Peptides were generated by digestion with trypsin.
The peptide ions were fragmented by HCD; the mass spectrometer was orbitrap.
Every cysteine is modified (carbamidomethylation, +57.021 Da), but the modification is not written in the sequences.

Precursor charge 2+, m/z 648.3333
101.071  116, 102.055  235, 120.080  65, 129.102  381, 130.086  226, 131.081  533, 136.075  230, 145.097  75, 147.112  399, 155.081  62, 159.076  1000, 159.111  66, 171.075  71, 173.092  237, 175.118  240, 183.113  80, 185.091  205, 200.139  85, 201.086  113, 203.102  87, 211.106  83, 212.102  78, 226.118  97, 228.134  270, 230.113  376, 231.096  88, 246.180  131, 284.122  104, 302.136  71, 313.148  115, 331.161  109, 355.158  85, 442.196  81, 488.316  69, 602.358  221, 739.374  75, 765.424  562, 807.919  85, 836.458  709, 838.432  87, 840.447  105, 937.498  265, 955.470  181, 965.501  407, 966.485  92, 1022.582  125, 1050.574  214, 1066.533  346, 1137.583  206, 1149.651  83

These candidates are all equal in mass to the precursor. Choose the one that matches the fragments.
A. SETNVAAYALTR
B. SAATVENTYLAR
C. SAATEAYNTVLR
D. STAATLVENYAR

(C)

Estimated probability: 99%
Annotated peaks: 102.055 = immonium E; 131.081 = a2; 136.075 = immonium Y; 145.097 = int AT-CO; 155.081 = int AT-H2O; 159.076 = b2; 173.092 = int AT; 175.118 = y1; 201.086 = int EA; 203.102 = int TE-CO; 212.102 = b3-H2O; 230.113 = b3; 231.096 = int TE; 284.122 = int ATE-H2O; 302.136 = int ATE; 313.148 = b4-H2O; 331.161 = b4; 442.196 = b5-H2O; 488.316 = y4; 602.358 = y5; 765.424 = y6; 836.458 = y7; 965.501 = y8; 1137.583 = y10